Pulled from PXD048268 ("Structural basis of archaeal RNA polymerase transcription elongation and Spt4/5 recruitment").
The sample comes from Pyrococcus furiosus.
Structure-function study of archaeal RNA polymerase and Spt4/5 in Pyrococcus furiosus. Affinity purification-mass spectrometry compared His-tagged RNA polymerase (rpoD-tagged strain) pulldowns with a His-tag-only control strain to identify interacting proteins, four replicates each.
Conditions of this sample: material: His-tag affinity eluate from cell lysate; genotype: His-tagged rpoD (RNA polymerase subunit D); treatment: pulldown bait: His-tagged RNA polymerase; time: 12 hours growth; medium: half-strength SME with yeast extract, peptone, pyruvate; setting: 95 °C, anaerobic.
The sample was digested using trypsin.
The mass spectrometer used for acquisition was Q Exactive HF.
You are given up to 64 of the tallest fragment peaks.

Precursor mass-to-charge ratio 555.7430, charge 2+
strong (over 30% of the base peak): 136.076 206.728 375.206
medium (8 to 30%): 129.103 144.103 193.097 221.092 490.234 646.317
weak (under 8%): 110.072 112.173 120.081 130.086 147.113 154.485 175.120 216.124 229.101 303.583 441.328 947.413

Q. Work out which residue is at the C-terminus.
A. Lysine (K)

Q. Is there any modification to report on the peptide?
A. Negative.

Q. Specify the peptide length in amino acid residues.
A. A total of 10 residues.

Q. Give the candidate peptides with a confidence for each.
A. YGEDGVDPMK (confidence 0.99)

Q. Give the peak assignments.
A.
- y(1), 147.11
- y(3), 375.21
- y(4), 490.23
- y(6), 646.32
- y(9), 947.41
- b(2), 221.09
- y(1)-18, 129.10
- y(1)-17, 130.09
- a(2), 193.10
- int(PM), 229.10
- Y immonium, 136.08

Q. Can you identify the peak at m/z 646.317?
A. mz=646.317; ion=y(6); description=the last 6 residues (GVDPMK), charge 1+

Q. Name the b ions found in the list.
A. b2.

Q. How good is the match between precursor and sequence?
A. With a calculated m/z of 555.7422, the error comes to +1.4 ppm.